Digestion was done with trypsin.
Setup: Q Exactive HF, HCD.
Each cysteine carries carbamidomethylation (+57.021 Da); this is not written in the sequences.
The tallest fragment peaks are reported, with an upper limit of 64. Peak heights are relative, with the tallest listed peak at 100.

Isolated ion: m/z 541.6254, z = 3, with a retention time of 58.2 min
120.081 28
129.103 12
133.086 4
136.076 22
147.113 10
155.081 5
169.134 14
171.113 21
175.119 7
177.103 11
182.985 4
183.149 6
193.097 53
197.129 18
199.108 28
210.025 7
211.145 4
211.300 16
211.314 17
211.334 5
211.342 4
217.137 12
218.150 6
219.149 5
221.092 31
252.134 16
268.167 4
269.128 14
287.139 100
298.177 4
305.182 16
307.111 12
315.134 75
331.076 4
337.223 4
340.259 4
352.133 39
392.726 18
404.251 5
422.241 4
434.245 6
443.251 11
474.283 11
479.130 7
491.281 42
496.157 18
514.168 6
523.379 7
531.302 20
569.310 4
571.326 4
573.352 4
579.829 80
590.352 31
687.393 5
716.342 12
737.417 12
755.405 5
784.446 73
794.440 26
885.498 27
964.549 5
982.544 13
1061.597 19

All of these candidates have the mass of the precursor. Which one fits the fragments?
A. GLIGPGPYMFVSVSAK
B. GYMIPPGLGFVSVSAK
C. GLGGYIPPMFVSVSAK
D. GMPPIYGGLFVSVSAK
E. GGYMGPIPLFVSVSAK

B: GYMIPPGLGFVSVSAK. Matched b and y fragment ions: 9 for A, 15 for B, 9 for C, 9 for D and 8 for E.

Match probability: 99%
Ion assignments:
F immonium: 120.081
y1-H2O: 129.103
Y immonium: 136.076
y1: 147.113
int. PG: 155.081
int. GL: 171.113
int. IP-CO: 183.149
a2: 193.097
int. IP: 211.145
y2: 218.150
b2: 221.092
int. PPG: 252.134
int. PGL: 268.167
y3: 305.182
b3: 352.133
y4: 404.251
int. PPGLG: 422.241
y5: 491.281
y11++: 531.302
int. PPGLGF: 569.310
int. PGLGFV: 571.326
y12++: 579.829
y6: 590.352
b7: 716.342
y7: 737.417
y8: 794.440
y10: 964.549
y11: 1061.597